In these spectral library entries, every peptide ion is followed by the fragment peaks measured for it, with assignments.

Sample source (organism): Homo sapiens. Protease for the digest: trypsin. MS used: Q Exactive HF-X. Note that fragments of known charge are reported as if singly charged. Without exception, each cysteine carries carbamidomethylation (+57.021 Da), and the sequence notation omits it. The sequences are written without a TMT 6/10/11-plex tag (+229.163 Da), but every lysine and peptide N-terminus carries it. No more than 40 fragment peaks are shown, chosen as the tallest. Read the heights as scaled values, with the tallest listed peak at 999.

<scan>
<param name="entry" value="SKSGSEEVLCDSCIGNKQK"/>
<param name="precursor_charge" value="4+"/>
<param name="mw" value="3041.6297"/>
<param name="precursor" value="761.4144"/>
<peaks>
  <p mass_to_charge="3042.630" intensity="999" ann="precursor"/>
  <p mass_to_charge="3024.617" intensity="91"/>
  <p mass_to_charge="2884.508" intensity="341"/>
  <p mass_to_charge="2867.483" intensity="43"/>
  <p mass_to_charge="2813.475" intensity="12"/>
  <p mass_to_charge="2727.370" intensity="51"/>
  <p mass_to_charge="2709.338" intensity="14"/>
  <p mass_to_charge="1897.894" intensity="13" ann="b13"/>
  <p mass_to_charge="1880.009" intensity="13" ann="y12"/>
  <p mass_to_charge="1869.898" intensity="13" ann="a13"/>
  <p mass_to_charge="1780.945" intensity="52" ann="y11"/>
  <p mass_to_charge="1737.873" intensity="13" ann="b12"/>
  <p mass_to_charge="1667.860" intensity="71" ann="y10"/>
  <p mass_to_charge="1650.841" intensity="71" ann="b11"/>
  <p mass_to_charge="1507.828" intensity="50" ann="y9"/>
  <p mass_to_charge="1392.803" intensity="77" ann="y8"/>
  <p mass_to_charge="1375.780" intensity="114" ann="b9"/>
  <p mass_to_charge="1348.782" intensity="15"/>
  <p mass_to_charge="1305.769" intensity="14" ann="y7"/>
  <p mass_to_charge="1263.694" intensity="105"/>
  <p mass_to_charge="1261.696" intensity="75"/>
  <p mass_to_charge="1235.697" intensity="27"/>
  <p mass_to_charge="1234.668" intensity="12"/>
  <p mass_to_charge="1163.631" intensity="177" ann="b7"/>
  <p mass_to_charge="1145.739" intensity="16" ann="y6"/>
  <p mass_to_charge="1135.639" intensity="46" ann="a7"/>
  <p mass_to_charge="1034.588" intensity="39" ann="b6"/>
  <p mass_to_charge="1032.656" intensity="59" ann="y5"/>
  <p mass_to_charge="1006.591" intensity="24" ann="a6"/>
  <p mass_to_charge="975.635" intensity="11" ann="y4"/>
  <p mass_to_charge="956.505" intensity="14"/>
  <p mass_to_charge="905.484" intensity="59"/>
  <p mass_to_charge="874.525" intensity="16"/>
  <p mass_to_charge="808.429" intensity="19"/>
  <p mass_to_charge="617.856" intensity="11"/>
  <p mass_to_charge="504.333" intensity="25" ann="y2"/>
  <p mass_to_charge="376.275" intensity="32" ann="y1"/>
  <p mass_to_charge="230.170" intensity="70" ann="cleaved tag"/>
  <p mass_to_charge="213.628" intensity="14"/>
  <p mass_to_charge="176.160" intensity="10"/>
</peaks>
</scan>
Est. probability: 99%

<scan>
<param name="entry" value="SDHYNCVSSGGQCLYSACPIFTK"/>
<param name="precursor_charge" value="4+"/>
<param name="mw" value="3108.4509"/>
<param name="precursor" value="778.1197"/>
<peaks>
  <p mass_to_charge="2331.368" intensity="214"/>
  <p mass_to_charge="1794.774" intensity="109" ann="b14"/>
  <p mass_to_charge="1681.689" intensity="612" ann="b13"/>
  <p mass_to_charge="1653.693" intensity="215" ann="a13"/>
  <p mass_to_charge="1590.681" intensity="725"/>
  <p mass_to_charge="1538.683" intensity="89"/>
  <p mass_to_charge="1521.659" intensity="525" ann="b12"/>
  <p mass_to_charge="1493.663" intensity="91" ann="a12"/>
  <p mass_to_charge="1410.628" intensity="237"/>
  <p mass_to_charge="1393.600" intensity="292" ann="b11"/>
  <p mass_to_charge="1336.578" intensity="109" ann="b10"/>
  <p mass_to_charge="1318.566" intensity="164" ann="b10-H2O"/>
  <p mass_to_charge="1261.547" intensity="116" ann="b9-H2O"/>
  <p mass_to_charge="1243.534" intensity="101" ann="b20++"/>
  <p mass_to_charge="1192.525" intensity="272" ann="b8"/>
  <p mass_to_charge="1105.492" intensity="364" ann="b7"/>
  <p mass_to_charge="1077.500" intensity="160" ann="a7"/>
  <p mass_to_charge="1014.483" intensity="114"/>
  <p mass_to_charge="1006.424" intensity="330" ann="b6"/>
  <p mass_to_charge="994.559" intensity="139" ann="y6"/>
  <p mass_to_charge="978.430" intensity="100" ann="a6"/>
  <p mass_to_charge="846.393" intensity="187" ann="b5"/>
  <p mass_to_charge="834.528" intensity="999" ann="y5"/>
  <p mass_to_charge="737.476" intensity="132" ann="y4"/>
  <p mass_to_charge="624.392" intensity="765" ann="y3"/>
  <p mass_to_charge="587.761" intensity="100" ann="b8-H2O++"/>
  <p mass_to_charge="569.288" intensity="94" ann="b3"/>
  <p mass_to_charge="477.323" intensity="403" ann="y2"/>
  <p mass_to_charge="458.211" intensity="85"/>
  <p mass_to_charge="376.275" intensity="386" ann="y1"/>
  <p mass_to_charge="371.175" intensity="99" ann="int(CPI)"/>
  <p mass_to_charge="248.180" intensity="93"/>
  <p mass_to_charge="246.127" intensity="85"/>
  <p mass_to_charge="230.170" intensity="336" ann="cleaved tag"/>
  <p mass_to_charge="211.144" intensity="131" ann="int(PI)"/>
  <p mass_to_charge="183.149" intensity="310" ann="int(PI-CO)"/>
  <p mass_to_charge="136.076" intensity="427" ann="imm. Y"/>
  <p mass_to_charge="133.043" intensity="412" ann="imm. C(cam)"/>
  <p mass_to_charge="120.081" intensity="114" ann="imm. F"/>
  <p mass_to_charge="110.071" intensity="142" ann="imm. H"/>
</peaks>
</scan>
Est. probability: 99%